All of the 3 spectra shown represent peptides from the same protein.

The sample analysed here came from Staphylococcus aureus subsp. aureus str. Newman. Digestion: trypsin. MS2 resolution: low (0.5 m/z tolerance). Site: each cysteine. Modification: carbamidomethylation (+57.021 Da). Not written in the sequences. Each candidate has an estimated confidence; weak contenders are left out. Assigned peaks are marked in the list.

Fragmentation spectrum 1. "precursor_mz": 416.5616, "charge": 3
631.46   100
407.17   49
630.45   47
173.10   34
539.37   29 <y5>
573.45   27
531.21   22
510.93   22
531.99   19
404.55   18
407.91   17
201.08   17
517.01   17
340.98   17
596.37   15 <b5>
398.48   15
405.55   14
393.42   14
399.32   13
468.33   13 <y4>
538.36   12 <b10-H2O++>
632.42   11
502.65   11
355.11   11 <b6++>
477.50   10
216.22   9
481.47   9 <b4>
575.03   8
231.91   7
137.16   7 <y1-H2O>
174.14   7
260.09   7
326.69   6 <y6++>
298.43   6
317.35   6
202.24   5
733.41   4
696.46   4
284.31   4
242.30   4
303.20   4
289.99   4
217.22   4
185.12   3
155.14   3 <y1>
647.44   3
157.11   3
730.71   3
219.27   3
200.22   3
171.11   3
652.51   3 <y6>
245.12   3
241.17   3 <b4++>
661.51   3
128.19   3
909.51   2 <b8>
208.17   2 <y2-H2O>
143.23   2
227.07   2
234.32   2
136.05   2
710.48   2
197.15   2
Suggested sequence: R[Label:13C(6)15N(4)]DAQDIAELAK[Label:13C(6)15N(2)]
Posterior probability: 98%

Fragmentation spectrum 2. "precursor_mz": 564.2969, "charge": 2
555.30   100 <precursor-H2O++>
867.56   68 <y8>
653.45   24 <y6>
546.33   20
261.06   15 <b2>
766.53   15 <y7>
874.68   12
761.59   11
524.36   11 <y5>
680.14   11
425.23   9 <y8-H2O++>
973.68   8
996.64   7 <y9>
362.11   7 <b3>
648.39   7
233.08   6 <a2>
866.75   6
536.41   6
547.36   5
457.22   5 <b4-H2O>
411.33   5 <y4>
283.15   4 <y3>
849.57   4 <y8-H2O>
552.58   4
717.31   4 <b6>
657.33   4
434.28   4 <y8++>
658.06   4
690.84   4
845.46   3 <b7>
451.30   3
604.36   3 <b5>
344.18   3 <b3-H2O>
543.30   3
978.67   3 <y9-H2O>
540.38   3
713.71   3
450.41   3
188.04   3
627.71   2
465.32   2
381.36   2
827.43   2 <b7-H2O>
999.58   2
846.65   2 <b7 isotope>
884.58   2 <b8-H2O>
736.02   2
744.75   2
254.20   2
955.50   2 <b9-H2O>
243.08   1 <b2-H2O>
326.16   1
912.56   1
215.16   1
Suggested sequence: METLELQGAK[Label:13C(6)15N(2)]
Posterior probability: 99%

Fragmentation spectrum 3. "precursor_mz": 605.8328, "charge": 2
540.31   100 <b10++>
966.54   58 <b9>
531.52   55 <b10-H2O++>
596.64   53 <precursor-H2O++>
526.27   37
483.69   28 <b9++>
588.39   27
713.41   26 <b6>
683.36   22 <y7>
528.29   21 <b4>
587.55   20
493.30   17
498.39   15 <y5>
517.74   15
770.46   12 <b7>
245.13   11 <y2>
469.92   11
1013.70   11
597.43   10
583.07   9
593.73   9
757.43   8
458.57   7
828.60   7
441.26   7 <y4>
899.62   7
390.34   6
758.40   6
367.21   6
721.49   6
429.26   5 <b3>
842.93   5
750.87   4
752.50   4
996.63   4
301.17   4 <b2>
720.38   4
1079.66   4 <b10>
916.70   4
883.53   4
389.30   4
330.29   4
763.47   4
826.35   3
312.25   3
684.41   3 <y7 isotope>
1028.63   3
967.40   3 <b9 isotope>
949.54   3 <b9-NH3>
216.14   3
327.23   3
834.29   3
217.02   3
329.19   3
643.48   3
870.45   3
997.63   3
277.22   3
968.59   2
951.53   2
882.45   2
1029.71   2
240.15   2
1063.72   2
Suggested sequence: YHQVGQGPVLI
Posterior probability: 99%

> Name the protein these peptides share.
Uncharacterized hydrolase SAV2581 (SAV2581, Q99R57).

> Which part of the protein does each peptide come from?
METLELQGAK (1-10), YHQVGQGPVLI (13-23), RDAQDIAELAK (80-90).

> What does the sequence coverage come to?
Sequence coverage is 12% (32 of 276 residues).